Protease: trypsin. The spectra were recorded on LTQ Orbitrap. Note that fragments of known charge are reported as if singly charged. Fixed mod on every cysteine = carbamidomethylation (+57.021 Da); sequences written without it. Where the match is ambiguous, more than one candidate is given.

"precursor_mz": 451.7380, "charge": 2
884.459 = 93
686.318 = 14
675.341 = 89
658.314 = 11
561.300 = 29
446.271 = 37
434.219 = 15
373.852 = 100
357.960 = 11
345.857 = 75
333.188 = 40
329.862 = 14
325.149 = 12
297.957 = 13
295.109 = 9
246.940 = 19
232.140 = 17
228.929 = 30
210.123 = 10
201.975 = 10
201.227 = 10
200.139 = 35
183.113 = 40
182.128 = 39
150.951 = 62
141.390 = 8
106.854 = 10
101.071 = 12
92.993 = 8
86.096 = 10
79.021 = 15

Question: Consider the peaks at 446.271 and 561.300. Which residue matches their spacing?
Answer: That is a gap of 115.029, so it matches aspartate (D) (residue mass 115.027).

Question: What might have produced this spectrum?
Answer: QVNDLTGR
How sure: confident, 99%

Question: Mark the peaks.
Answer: 86.10 immonium L/I, 101.07 a1, 200.14 a2, 210.12 b2-H2O, 232.14 y2, 325.15 b3-NH3, 333.19 y3, 446.27 y4, 561.30 y5, 658.31 y6-NH3, 675.34 y6

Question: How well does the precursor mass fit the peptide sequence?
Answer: From the calculated m/z, 451.7381, an error of -0.3 ppm follows.